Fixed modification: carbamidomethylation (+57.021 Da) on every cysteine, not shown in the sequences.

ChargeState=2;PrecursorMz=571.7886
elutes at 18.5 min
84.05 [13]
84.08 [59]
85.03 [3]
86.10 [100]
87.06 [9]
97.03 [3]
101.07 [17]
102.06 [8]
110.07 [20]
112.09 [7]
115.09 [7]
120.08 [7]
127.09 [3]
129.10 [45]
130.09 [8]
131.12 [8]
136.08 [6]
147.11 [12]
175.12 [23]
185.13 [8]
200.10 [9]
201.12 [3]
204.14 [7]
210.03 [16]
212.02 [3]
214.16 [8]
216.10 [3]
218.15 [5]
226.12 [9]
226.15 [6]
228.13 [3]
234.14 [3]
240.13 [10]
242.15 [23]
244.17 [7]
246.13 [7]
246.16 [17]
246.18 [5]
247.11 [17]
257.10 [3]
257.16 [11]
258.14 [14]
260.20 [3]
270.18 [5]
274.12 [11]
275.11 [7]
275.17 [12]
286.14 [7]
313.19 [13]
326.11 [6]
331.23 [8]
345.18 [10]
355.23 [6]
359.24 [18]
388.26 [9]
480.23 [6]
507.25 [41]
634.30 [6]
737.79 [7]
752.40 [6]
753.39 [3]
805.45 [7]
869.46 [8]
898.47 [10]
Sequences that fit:
#1 ICANKYM(+15.99)VK, fairly confident
Mods: oxidation on M7; Elemental formula: C49H83N13O14S2; Mass error: +0.2 ppm; Matched intensity: 36%; Bond coverage: 3 of 8; Neutral mass: 1141.563 Da; Stretches of unproven order: I1-C2, A3-M7
Annotation: y(1) 147.11 | y(2) 246.18 | y(7) 869.46 | b(2) 274.12 | y(1)-H2O 129.10 | y(1)-NH3 130.09 | y(7)-CH4SO 805.45 | a(2) 246.13 | immonium K-NH3 84.08 | immonium L/I 86.10 | immonium N 87.06 | immonium Y 136.08

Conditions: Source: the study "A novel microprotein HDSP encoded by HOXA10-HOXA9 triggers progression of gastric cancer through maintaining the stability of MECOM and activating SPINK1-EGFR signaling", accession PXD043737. Source organism: Homo sapiens. For digestion, trypsin was used. Fragmentation was carried out by HCD, with Q Exactive HF as the instrument.